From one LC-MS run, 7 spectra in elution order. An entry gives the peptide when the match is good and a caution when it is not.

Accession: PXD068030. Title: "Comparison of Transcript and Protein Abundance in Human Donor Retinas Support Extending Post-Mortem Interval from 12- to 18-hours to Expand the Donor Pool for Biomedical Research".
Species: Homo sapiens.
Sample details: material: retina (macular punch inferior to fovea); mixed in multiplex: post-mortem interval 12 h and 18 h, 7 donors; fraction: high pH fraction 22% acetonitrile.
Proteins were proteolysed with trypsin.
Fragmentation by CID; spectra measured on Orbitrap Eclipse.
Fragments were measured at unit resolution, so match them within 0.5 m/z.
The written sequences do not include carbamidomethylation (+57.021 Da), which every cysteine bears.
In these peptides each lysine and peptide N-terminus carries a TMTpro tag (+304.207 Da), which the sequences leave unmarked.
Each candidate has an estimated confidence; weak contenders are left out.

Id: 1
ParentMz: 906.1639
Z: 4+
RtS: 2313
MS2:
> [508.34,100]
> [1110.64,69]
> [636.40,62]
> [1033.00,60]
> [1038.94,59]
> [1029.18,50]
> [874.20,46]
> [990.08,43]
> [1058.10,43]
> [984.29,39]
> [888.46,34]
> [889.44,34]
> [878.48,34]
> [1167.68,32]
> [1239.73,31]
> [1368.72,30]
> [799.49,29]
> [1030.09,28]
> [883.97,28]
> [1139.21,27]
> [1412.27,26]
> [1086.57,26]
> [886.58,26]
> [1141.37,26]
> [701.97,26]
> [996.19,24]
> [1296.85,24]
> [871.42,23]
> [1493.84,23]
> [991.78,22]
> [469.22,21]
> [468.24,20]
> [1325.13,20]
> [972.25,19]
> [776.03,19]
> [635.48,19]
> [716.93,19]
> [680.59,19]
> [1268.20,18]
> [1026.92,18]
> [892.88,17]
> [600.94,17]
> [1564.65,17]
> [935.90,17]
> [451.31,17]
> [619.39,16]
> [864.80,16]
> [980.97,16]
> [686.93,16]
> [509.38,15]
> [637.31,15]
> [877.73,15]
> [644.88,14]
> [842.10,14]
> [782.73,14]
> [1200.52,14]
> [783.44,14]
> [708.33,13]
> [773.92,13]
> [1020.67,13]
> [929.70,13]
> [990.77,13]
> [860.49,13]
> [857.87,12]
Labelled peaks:
| m/z | ion |
|---|---|
| 451.31 | y1 +K |
| 508.34 | y2 +G |
| 636.40 | y3 +Q |
| 799.49 | y4 +Y |
| 886.58 | y5 +S |
| 701.97 | y13^2 |
| 980.97 | y19^2 |
| 686.93 | y20^3 +P |
| 1086.57 | y21^2 +N |
| 708.33 | b5 |
| 871.42 | b6 +Y |
| 1200.52 | b11 |
| 1564.65 | b14 +SYN |
| 1029.18 | b20^2 |
| 1110.64 | b21^2 +Y |
| 1139.21 | b22^2 +G |
| 1167.68 | b23^2 +G |
| 1239.73 | b25^2 +GS |
| 1268.20 | b26^2 +G |
| 1296.85 | b27^2 +G |
| 1325.13 | b28^2 +G |
| 1368.72 | b29^2 +S |
| 1412.27 | b30^2 +S |
| 1493.84 | b31^2 +Y |
| 619.39 | y3-NH3 |
| 509.38 | y2 13C |
| 637.31 | y3 13C |
Putative peptide: SGGN(deam)SYGSGGASYNPGSHGGYGGGSGGGSSYQGK [0.90]
Backbone bonds with an ion: 19 of 33; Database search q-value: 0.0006; Protein: Interleukin enhancer-binding factor 3 (ILF3, Q12906); Species: Homo sapiens

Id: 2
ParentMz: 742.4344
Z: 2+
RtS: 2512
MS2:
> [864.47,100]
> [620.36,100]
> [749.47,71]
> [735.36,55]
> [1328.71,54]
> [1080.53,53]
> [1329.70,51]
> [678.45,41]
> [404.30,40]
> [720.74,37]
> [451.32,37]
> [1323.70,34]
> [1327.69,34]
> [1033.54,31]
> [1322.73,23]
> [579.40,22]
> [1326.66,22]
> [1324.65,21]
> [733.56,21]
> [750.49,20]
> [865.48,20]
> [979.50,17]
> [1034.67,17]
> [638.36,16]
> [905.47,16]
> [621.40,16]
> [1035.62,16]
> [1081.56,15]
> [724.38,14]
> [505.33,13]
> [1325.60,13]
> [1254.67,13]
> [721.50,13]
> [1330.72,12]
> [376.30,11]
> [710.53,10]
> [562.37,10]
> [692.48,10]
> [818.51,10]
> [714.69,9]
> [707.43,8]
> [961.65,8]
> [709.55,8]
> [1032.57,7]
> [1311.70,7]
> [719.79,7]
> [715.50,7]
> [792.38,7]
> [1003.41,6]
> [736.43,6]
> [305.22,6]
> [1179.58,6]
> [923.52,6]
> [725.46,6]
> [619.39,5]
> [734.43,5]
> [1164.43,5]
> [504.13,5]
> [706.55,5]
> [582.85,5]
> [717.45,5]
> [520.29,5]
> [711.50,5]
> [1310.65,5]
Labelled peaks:
| m/z | ion |
|---|---|
| 451.32 | y1 +K |
| 579.40 | y2 +Q |
| 692.48 | y3 +L |
| 749.47 | y4 +G |
| 864.47 | y5 +N(deam) |
| 979.50 | y6 +D |
| 1080.53 | y7 +T |
| 404.30 | b1 +V |
| 505.33 | b2 +T |
| 620.36 | b3 +D |
| 735.36 | b4 +N(deam) |
| 792.38 | b5 +G |
| 905.47 | b6 +L |
| 1033.54 | b7 +Q |
| 562.37 | y2-NH3 |
| 717.45 | b4-H2O |
| 376.30 | a1 |
| 733.56 | p-H2O^2 |
| 621.40 | b3 13C |
| 736.43 | b4 13C |
| 750.49 | y4 13C |
| 865.48 | y5 13C |
| 1034.67 | b7 13C |
| 1081.56 | y7 13C |
Putative peptide: VTDN(deam)GLQK [0.98]
Backbone bonds with an ion: 7 of 7; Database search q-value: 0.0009; Protein: Hexokinase-2 (HK2, P52789); Species: Homo sapiens

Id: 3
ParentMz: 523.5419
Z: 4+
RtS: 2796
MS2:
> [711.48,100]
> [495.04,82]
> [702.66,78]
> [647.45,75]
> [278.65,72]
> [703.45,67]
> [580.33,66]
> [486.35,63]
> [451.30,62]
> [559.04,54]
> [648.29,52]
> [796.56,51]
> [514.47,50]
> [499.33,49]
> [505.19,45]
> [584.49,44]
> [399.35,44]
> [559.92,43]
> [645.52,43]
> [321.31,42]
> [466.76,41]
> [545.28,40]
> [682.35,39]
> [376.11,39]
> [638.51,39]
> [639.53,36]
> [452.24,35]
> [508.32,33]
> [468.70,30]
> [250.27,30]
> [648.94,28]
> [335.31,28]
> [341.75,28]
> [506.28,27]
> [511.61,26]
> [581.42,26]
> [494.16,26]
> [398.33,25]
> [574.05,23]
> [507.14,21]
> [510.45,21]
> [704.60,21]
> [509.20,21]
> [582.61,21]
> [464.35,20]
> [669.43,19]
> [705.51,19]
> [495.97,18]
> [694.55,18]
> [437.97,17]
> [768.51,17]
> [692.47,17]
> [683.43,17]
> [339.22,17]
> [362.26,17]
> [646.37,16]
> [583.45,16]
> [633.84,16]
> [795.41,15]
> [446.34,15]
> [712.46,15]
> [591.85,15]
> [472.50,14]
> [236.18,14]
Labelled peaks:
| m/z | ion |
|---|---|
| 545.28 | y4 |
| 682.35 | y5 +H |
| 341.75 | y5^2 |
| 795.41 | y6 +L |
| 398.33 | y6^2 |
| 647.45 | y10^2 |
| 711.48 | y11^2 +Q |
| 796.56 | y13^2 +GL |
| 362.26 | b1 +G |
| 499.33 | b2 +H |
| 250.27 | b2^2 |
| 278.65 | b3^2 +G |
| 669.43 | b4 +L |
| 335.31 | b4^2 |
| 399.35 | b5^2 +Q |
| 584.49 | b8^2 +EQL |
| 683.43 | y5 13C |
Putative peptide: GHGLQEQLQLHQLER via the M+1 peak [0.99]
Backbone bonds with an ion: 9 of 14; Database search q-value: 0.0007; Protein: Spectrin beta chain, non-erythrocytic 5 (SPTBN5, Q9NRC6); Species: Homo sapiens

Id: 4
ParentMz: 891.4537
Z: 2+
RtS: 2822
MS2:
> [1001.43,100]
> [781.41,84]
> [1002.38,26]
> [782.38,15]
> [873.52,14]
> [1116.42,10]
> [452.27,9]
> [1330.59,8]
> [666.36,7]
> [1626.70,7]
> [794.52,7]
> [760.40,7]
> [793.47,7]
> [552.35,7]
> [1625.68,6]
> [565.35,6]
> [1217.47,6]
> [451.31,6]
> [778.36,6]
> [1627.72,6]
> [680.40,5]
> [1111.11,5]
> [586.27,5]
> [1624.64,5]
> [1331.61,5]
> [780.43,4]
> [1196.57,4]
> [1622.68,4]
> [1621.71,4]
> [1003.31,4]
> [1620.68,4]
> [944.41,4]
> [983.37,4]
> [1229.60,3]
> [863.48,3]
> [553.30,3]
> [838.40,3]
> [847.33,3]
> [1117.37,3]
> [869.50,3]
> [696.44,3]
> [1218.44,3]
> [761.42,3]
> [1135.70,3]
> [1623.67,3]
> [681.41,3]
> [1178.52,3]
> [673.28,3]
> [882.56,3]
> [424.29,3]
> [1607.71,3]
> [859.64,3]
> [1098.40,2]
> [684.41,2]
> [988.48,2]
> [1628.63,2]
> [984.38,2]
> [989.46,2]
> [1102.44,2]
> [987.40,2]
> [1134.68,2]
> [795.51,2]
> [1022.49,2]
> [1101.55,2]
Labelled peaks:
| m/z | ion |
|---|---|
| 586.27 | y5 |
| 673.28 | y6 +S |
| 760.40 | y7 +S |
| 847.33 | y8 +S |
| 944.41 | y9 +P |
| 1001.43 | y10 +G |
| 1116.42 | y11 +N(deam) |
| 1217.47 | y12 +T |
| 1330.59 | y13 +L |
| 452.27 | b1 +F |
| 565.35 | b2 +L |
| 666.36 | b3 +T |
| 781.41 | b4 +N(deam) |
| 838.40 | b5 +G |
| 1022.49 | b7 +PS |
| 1196.57 | b9 +SS |
| 1607.71 | b13 |
| 983.37 | y10-H2O |
| 1098.40 | y11-H2O |
| 1178.52 | b9-H2O |
| 882.56 | p-H2O^2 |
| 761.42 | y7 13C |
| 782.38 | b4 13C |
| 1002.38 | y10 13C |
| 1117.37 | y11 13C |
| 1218.44 | y12 13C |
| 1331.61 | y13 13C |
Putative peptide: FLTN(deam)GPSSSPGQER [0.99]
Backbone bonds with an ion: 10 of 13; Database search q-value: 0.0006; Protein: Myosin-14 (MYH14, Q7Z406); Species: Homo sapiens

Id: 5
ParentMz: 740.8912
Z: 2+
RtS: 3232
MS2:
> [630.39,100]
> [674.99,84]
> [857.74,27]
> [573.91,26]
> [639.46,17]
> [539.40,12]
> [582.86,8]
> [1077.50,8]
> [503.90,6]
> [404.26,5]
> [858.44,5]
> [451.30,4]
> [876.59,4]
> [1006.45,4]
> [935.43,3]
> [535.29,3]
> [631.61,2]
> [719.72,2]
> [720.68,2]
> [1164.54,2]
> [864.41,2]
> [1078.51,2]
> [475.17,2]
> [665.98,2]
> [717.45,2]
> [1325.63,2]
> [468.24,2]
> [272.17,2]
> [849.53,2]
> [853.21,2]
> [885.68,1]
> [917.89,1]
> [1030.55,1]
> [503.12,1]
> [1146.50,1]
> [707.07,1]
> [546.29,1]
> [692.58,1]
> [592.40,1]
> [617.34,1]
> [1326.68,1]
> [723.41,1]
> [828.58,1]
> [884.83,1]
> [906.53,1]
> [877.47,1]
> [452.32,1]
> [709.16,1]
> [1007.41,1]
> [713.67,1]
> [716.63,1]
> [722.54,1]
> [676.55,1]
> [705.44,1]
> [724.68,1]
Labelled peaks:
| m/z | ion |
|---|---|
| 404.26 | y4 |
| 935.43 | b6 |
| 1006.45 | b7 +A |
| 1077.50 | b8 +A |
| 1164.54 | b9 +S |
| 1007.41 | b7 13C |
| 1078.51 | b8 13C |
Putative peptide: SQNVMAAASIAN [0.90]
Backbone bonds with an ion: 4 of 11; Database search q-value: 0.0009; Protein: T-complex protein 1 subunit alpha (TCP1, P17987); Species: Homo sapiens

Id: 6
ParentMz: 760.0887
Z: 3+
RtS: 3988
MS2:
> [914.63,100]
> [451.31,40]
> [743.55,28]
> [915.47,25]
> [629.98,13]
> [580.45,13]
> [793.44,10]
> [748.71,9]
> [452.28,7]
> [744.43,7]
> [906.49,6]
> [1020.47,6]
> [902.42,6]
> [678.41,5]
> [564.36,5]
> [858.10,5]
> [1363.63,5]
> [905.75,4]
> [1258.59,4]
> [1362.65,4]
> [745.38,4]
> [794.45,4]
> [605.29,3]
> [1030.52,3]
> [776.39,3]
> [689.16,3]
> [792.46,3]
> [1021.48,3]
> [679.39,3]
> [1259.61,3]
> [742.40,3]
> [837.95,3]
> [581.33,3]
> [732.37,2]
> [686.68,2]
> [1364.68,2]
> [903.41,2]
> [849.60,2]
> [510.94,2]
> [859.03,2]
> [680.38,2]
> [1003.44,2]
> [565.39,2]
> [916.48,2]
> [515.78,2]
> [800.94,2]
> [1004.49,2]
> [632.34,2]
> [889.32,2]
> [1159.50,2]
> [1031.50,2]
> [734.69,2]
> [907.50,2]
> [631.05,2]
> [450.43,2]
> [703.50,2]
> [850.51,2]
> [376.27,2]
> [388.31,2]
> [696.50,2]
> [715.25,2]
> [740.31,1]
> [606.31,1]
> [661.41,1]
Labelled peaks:
| m/z | ion |
|---|---|
| 451.31 | y1 +K |
| 564.36 | y2 +I |
| 678.41 | y3 +N |
| 793.44 | y4 +N(deam) |
| 906.49 | y5 +L |
| 1020.47 | y6 +N |
| 510.94 | y6^2 |
| 837.95 | y12^2 |
| 605.29 | b3 +AND |
| 902.42 | b6 +PSL |
| 1030.52 | b7 +Q |
| 1159.50 | b8 +E |
| 580.45 | b8^2 |
| 1258.59 | b9 +V |
| 629.98 | b9^2 |
| 743.55 | b11^2 +NL |
| 858.10 | b13^2 +N(deam)N |
| 914.63 | b14^2 +I |
| 776.39 | y4-NH3 |
| 452.28 | y1 13C |
| 565.39 | y2 13C |
| 606.31 | b3 13C |
| 679.39 | y3 13C |
| 794.45 | y4 13C |
| 903.41 | b6 13C |
| 907.50 | y5 13C |
| 1021.48 | y6 13C |
| 1031.50 | b7 13C |
| 1259.61 | b9 13C |
Putative peptide: ANDPSLQEVNLN(deam)NIK [0.95] / ANDPSLQEVNLNN(deam)IK [0.05]
Too few site-determining ions to place the modification firmly.
Backbone bonds with an ion: 10 of 14; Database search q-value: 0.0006; Protein: Tropomodulin-2 (TMOD2, Q9NZR1); Species: Homo sapiens

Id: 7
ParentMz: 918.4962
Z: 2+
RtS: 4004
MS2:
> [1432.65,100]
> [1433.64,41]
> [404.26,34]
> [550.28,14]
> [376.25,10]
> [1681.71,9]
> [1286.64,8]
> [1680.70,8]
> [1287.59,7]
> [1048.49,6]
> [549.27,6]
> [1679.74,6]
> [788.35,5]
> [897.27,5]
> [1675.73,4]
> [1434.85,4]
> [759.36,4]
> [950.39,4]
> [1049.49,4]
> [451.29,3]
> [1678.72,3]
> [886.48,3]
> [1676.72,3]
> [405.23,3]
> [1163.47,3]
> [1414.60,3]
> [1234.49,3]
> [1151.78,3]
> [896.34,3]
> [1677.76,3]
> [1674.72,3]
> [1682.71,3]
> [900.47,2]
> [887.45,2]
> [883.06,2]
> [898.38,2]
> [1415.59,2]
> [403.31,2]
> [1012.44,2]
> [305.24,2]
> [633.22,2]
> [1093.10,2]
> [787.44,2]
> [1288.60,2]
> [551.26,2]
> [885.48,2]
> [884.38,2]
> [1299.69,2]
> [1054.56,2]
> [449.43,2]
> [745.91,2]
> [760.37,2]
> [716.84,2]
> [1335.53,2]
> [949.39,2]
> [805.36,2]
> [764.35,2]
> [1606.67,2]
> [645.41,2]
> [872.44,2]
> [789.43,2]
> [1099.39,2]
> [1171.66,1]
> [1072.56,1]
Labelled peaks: none
Putative peptide: none found